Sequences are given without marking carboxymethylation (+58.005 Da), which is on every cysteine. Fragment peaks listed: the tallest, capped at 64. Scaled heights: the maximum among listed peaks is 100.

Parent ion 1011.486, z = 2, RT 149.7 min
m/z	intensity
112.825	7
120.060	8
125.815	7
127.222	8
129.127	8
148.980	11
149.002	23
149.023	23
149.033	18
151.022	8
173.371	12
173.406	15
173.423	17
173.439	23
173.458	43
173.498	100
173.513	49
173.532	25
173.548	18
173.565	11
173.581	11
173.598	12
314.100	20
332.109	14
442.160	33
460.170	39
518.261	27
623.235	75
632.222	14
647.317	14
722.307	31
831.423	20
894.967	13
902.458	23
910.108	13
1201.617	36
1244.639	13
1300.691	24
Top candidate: [Formyl]-DTSQYVVGELAALENEQK
ID confidence: very low, 35%
Not ruled out: something unlisted (medium, 65%)
Observed mass: 2020.957 Da
Peak annotations:
b3-18	314.100
b3	332.109
b4-18	442.160
b4	460.170
y4	518.261
b5	623.235
y5	647.317
b6	722.307
y7	831.423
y8	902.458
y11	1201.617
y12	1300.691

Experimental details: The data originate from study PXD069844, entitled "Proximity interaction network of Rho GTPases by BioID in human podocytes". The sample is from Homo sapiens. Recorded for this sample: material: immortalized podocytes, streptavidin pulldown; treatment: BioID bait Rac1; genotype: wild type. Proteins were cut into peptides with trypsin. The mass spectrometer was Orbitrap Fusion.